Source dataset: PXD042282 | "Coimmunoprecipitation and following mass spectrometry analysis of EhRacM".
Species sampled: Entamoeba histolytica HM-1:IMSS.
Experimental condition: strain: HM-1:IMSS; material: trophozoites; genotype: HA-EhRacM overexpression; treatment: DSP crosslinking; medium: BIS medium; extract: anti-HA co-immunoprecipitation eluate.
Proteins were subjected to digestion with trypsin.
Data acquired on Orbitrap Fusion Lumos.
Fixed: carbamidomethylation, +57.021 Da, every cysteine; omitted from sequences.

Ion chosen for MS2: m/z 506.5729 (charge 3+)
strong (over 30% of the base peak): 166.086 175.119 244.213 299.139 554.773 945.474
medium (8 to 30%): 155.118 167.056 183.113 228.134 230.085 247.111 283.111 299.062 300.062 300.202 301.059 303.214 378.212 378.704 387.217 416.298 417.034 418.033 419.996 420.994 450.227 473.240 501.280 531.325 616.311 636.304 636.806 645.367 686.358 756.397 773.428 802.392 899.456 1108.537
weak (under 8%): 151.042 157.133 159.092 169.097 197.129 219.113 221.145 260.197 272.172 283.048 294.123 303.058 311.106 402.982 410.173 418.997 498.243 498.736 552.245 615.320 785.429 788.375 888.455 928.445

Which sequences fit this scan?
VM[Oxidation]YYGDQNDLKR
Confidence in the match: 0.99

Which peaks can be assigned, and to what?
- 175.119: y1
- 303.214: y2
- 416.298: y3
- 531.325: y4
- 645.367: y5
- 773.428: y6
- 387.217: y6^2
- 888.455: y7
- 945.474: y8
- 473.240: y8^2
- 1108.537: y9
- 554.773: y9^2
- 636.304: y10^2
- 247.111: b2
- 410.173: b3
- 756.397: y6-NH3
- 378.212: y6-H2O^2
- 378.704: y6-NH3^2
- 928.445: y8-NH3
- 183.113: b2-CH4SO
- 219.113: a2
- 636.806: y10^2+i
Apparently also in the isolation window: INVANPATGR, charge 2, m/z 506.78; its peaks: b2 228.134, y5 501.280, y6 615.320, y7 686.358, y8 785.429